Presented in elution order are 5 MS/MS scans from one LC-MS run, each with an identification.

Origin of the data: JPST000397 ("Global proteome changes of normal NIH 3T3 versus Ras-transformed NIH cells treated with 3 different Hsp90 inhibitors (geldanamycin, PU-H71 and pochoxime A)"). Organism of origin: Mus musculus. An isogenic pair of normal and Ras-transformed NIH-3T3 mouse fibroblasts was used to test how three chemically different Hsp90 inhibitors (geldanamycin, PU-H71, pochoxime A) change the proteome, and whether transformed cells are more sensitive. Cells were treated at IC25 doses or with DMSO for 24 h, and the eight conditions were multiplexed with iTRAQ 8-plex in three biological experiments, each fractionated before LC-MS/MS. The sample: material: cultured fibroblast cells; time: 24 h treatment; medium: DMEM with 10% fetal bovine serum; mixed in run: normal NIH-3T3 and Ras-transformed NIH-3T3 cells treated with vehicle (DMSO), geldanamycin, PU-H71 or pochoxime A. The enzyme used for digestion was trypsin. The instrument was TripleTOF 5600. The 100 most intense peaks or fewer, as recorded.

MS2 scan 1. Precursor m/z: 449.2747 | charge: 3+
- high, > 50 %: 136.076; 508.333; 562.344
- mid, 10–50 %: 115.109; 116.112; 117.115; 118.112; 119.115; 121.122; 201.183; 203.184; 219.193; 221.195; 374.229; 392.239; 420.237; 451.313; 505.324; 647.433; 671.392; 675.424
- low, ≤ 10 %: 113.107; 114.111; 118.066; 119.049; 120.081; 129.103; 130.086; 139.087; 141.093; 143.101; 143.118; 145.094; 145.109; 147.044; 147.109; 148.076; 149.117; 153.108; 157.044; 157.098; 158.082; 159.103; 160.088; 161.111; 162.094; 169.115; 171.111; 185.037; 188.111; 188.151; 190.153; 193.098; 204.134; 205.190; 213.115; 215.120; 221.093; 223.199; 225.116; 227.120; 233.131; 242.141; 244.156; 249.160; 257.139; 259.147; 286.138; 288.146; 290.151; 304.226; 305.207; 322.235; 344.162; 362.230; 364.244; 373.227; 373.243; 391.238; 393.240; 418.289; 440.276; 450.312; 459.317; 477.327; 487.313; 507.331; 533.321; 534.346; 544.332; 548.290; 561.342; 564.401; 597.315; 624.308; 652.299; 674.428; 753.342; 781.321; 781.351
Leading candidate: (+304.21)-SLGLYGK(+304.21) [strong, 95%]
Modifications: an iTRAQ 8-plex tag on the N-terminus and an iTRAQ 8-plex tag on K7
Molecular formula: C48[13C]14H104N14[15N]2O16
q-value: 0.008
Residues the ladder does not order: none
Peak assignments: reporter = 113.11; reporter = 114.11; reporter = 115.11; reporter = 116.11; reporter = 117.12; reporter = 118.11; reporter = 119.12; reporter = 121.12; imm Y = 136.08; internal LG = 171.11; tag ion = 305.21; a1 = 364.24; b1 = 392.24; b1 iso1 = 393.24; y1 = 451.31; a2 = 477.33; b2-H2O = 487.31; b2 = 505.32; y2 = 508.33; a3 = 534.35; b3-H2O = 544.33; b3 = 562.34; a4 = 647.43; y3 = 671.39; b4 = 675.42

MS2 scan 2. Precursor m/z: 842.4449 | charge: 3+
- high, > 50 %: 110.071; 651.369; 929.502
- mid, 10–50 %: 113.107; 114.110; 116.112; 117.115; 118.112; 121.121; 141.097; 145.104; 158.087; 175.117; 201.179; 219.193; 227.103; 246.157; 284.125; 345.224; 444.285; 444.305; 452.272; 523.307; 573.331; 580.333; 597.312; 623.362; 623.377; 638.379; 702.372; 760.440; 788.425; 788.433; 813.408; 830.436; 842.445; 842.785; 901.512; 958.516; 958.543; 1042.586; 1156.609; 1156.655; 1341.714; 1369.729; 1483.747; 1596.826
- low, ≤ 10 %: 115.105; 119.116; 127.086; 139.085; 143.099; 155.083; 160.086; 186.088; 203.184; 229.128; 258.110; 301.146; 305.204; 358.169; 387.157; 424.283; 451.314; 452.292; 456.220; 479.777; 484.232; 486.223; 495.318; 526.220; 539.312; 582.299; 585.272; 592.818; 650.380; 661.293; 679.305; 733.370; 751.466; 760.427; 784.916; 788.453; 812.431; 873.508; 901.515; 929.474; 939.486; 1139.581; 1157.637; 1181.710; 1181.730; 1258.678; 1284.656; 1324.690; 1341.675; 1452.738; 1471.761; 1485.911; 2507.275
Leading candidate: (+304.21)-FAGAHLGPEGQNLVQEEVVAR [very strong, 99%]
Modifications: an iTRAQ 8-plex tag on the N-terminus
Molecular formula: C104[13C]7H177N32[15N]O34
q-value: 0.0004
Residues the ladder does not order: P8-E9, G10-Q11
Peak assignments: imm H = 110.07; reporter = 113.11; reporter = 114.11; reporter = 115.11; reporter = 116.11; reporter = 117.12; reporter = 118.11; reporter = 119.12; reporter = 121.12; y1 = 175.12; internal GQ = 186.09; internal PE = 227.10; y2-NH3 = 229.13; y2 = 246.16; internal GPE = 284.13; y3 = 345.22; a1 = 424.28; y4 = 444.29; b1 = 452.27; b7 2+ = 479.78; a2 = 495.32; b2 = 523.31; internal PEGQN = 526.22; y5 = 573.33; b3 = 580.33; b9 2+ = 592.82; a4 = 623.38; b4 = 651.37; y6 = 702.37; b12-H2O 2+ = 733.37; a5 = 760.44; b5 = 788.43; y7-H2O = 812.43; y7-NH3 = 813.41; y7 = 830.44; p 3+ = 842.45; p 3+ iso1 = 842.79; b6 = 901.52; y17-NH3 2+ = 929.47; y8 = 929.50; b7 = 958.54; y9 = 1042.59; y10-NH3 = 1139.58; y10 = 1156.66; y12-NH3 = 1324.69; y12 = 1341.71; b11 = 1369.73; y13-H2O = 1452.74; b12 = 1483.75; b13 = 1596.83

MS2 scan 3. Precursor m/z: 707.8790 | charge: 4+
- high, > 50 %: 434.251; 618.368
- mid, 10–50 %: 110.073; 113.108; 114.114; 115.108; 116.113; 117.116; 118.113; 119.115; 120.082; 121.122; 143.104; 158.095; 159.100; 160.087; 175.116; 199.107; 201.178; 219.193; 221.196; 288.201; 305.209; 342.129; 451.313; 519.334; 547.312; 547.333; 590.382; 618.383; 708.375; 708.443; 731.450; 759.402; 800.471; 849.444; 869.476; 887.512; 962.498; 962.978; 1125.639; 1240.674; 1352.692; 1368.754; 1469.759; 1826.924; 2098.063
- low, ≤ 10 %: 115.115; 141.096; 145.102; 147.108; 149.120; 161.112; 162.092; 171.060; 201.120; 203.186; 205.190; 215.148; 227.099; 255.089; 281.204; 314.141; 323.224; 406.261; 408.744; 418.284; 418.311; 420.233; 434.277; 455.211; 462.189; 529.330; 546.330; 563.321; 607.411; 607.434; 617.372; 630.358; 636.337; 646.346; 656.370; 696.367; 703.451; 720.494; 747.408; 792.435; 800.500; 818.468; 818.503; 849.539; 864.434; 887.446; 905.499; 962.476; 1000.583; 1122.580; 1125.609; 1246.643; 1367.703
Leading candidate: (+304.21)-ELALSSPEDLTQDFEELK(+304.21)R [very strong, 99%]
Modifications: an iTRAQ 8-plex tag on the N-terminus and an iTRAQ 8-plex tag on K18
Molecular formula: C110[13C]14H202N30[15N]2O42
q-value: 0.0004
Residues the ladder does not order: F14-E15
Peak assignments: reporter = 113.11; reporter = 114.11; reporter = 115.11; reporter = 115.12; reporter = 116.11; reporter = 117.12; reporter = 118.11; reporter = 119.12; reporter = 121.12; y1-NH3 = 158.10; y1 = 175.12; tag ion = 305.21; internal PED = 342.13; a1 = 406.26; b1 = 434.25; internal PEDL = 455.21; a2 = 519.33; b2-H2O = 529.33; b2 = 547.33; y6 2+ = 563.32; a3 = 590.38; y2 = 607.41; b3 = 618.38; y3 = 720.49; b4 = 731.45; b5-H2O = 800.47; b5 = 818.50; y11 2+ = 849.44; y4 = 849.54; b6-H2O = 887.51; b6 = 905.50; y13 2+ = 962.50; y6 = 1125.64; y7 = 1240.67; b9 = 1246.64; y8 = 1368.75; y9 = 1469.76; y12 = 1826.92; y15 = 2098.06

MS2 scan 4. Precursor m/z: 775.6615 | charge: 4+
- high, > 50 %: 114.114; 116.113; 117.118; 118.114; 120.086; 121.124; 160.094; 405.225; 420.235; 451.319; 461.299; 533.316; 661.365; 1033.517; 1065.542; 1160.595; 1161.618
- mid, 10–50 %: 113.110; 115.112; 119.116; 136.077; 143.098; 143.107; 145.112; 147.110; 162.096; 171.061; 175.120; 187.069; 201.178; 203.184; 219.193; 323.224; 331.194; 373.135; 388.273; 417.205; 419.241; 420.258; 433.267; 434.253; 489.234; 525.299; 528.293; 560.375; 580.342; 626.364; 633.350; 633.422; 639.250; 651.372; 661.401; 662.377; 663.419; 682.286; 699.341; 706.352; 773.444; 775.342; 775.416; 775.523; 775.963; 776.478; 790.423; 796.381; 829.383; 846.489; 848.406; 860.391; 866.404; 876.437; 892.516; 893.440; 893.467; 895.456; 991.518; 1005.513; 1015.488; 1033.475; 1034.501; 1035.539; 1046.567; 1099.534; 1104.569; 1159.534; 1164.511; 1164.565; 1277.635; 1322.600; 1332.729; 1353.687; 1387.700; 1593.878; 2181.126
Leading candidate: (+304.21)-DIQEGADMLMVK(+304.21)PGLPYLDMVR [very strong, 99%]
Modifications: an iTRAQ 8-plex tag on the N-terminus and an iTRAQ 8-plex tag on K12
Molecular formula: C123[13C]14H227N33[15N]2O39S3
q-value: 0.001
Residues the ladder does not order: Q3-E4, G5-D7, V11-K12, P13-L15, P16-Y17, L18-D19, M20-V21
Peak assignments: reporter = 113.11; reporter = 114.11; reporter = 115.11; reporter = 116.11; reporter = 117.12; reporter = 118.11; reporter = 119.12; imm Y = 136.08; y1 = 175.12; internal EGAD = 373.14; y3 = 405.23; b1 = 420.24; internal PYLD = 489.23; b2 = 533.32; y5 = 633.35; internal MVK(+304.21) = 663.42; b4 = 790.42; y12 2+ = 846.49; y7-NH3 = 876.44; y7 = 893.47; a7 = 1005.51; b7-H2O = 1015.49; b7 = 1033.52; y10 = 1160.60; b8 = 1164.57; b9 = 1277.64

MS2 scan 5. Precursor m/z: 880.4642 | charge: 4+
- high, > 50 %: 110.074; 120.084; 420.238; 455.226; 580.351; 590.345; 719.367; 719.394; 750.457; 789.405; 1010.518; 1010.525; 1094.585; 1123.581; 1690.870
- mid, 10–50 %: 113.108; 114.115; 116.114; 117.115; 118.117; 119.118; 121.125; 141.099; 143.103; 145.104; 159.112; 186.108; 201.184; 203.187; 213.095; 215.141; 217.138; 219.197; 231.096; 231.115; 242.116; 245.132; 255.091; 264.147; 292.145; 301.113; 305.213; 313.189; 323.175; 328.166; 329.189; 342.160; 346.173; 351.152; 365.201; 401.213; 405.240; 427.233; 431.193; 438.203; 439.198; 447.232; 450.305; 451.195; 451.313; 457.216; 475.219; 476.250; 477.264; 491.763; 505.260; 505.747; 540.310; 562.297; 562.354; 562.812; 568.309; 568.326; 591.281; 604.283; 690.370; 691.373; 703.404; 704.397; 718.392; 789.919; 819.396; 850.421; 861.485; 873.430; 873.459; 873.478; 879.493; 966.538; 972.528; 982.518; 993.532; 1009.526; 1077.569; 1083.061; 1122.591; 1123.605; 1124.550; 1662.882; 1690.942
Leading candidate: (+304.21)-DGIEPGHIPGSVNIPFTEFLTNEGLEK(+304.21) [very strong, 99%]
Modifications: an iTRAQ 8-plex tag on the N-terminus and an iTRAQ 8-plex tag on K27
Molecular formula: C145[13C]14H248N38[15N]2O49
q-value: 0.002
Residues the ladder does not order: P5-G6, P9-N13, P15-E18, F19-L20, N22-E23, G24-L25
Peak assignments: imm H = 110.07; reporter = 113.11; reporter = 114.12; reporter = 116.11; reporter = 117.12; reporter = 118.12; reporter = 119.12; internal NEG = 301.11; tag ion = 305.21; internal PFT-H2O = 328.17; internal PFT = 346.17; b1 = 420.24; y1 = 451.31; internal PGSVN = 455.23; internal PFTE = 475.22; internal FLTN = 476.25; b2 = 477.26; b8 2+ = 562.30; a3 = 562.35; internal PGSVNI = 568.31; y2 = 580.35; b3 = 590.35; b4 = 719.39; y4 = 750.46; b13 2+ = 789.41; y5-H2O = 861.49; b6 = 873.46; a7 = 982.52; y6 = 993.53; b17-H2O 2+ = 1009.53; b7 = 1010.52; y7-NH3 = 1077.57; b18 2+ = 1083.06; y7 = 1094.59; b8 = 1123.61; b14 = 1690.87